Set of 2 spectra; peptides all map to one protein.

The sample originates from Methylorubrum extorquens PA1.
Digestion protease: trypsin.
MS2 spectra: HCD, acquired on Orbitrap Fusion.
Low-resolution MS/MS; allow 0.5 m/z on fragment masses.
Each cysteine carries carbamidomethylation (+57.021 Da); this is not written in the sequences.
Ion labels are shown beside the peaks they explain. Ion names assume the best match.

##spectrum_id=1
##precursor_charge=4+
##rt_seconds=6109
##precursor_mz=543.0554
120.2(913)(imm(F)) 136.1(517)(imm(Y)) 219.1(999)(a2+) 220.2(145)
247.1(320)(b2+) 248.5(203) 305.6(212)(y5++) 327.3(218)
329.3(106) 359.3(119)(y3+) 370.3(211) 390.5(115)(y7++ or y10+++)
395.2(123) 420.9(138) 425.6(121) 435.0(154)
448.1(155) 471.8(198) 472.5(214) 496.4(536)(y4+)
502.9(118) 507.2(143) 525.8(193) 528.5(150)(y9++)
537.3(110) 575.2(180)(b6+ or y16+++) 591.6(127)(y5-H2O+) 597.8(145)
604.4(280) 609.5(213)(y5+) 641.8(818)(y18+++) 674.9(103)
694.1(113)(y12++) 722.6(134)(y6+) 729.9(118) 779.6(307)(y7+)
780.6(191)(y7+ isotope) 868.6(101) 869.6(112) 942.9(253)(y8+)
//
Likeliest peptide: FVLSAGHASMLLYGLLHLAR (prob. 99%)

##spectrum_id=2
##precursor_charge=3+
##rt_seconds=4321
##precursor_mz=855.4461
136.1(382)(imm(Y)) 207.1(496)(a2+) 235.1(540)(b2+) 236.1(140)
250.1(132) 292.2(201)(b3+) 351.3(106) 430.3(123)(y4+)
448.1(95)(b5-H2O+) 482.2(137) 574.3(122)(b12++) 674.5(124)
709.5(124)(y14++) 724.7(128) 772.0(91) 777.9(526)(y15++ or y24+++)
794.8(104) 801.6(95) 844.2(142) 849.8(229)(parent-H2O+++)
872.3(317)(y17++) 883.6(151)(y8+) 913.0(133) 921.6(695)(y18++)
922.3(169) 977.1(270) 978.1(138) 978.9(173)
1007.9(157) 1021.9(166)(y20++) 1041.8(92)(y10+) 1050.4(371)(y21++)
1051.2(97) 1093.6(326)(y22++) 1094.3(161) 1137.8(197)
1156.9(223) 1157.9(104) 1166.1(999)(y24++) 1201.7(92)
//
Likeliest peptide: YAGSSGSIVGMHTFGASAPIKDLLGK (prob. 99%)

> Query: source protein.
Transketolase (tkt, A0AAX3WE77).

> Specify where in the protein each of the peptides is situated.
FVLSAGHASMLLYGLLHLAR (72-91), YAGSSGSIVGMHTFGASAPIKDLLGK (645-670).

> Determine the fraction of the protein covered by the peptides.
7% coverage, from 46 of 691 residues.